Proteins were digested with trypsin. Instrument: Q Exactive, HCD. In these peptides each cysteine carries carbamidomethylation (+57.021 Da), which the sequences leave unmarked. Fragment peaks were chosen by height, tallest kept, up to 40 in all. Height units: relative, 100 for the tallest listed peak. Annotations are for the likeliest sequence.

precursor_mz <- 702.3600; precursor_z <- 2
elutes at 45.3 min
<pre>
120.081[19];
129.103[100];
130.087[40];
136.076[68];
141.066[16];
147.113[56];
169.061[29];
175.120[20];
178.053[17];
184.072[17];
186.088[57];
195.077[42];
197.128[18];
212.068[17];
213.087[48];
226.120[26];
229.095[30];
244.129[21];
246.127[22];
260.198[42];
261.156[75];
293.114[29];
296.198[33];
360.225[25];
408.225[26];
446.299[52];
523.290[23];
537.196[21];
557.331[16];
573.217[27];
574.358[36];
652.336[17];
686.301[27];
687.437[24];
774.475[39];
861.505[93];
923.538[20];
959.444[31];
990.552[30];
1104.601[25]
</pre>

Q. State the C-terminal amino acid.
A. Lysine [K].

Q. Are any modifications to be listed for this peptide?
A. No modifications to list.

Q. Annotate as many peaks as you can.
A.
  147.113 y1 +K
  260.198 y2 +I
  446.299 y4 +SV
  574.358 y5 +Q
  687.437 y6 +I
  774.475 y7 +S
  861.505 y8 +S
  990.552 y9 +E
  1104.601 y10 +N
  186.088 b2 +AN
  129.103 y1-H2O
  130.087 y1-NH3
  557.331 y5-NH3
  169.061 b2-NH3

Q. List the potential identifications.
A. ANNNESSIQSVIK
Assignment confidence: 0.99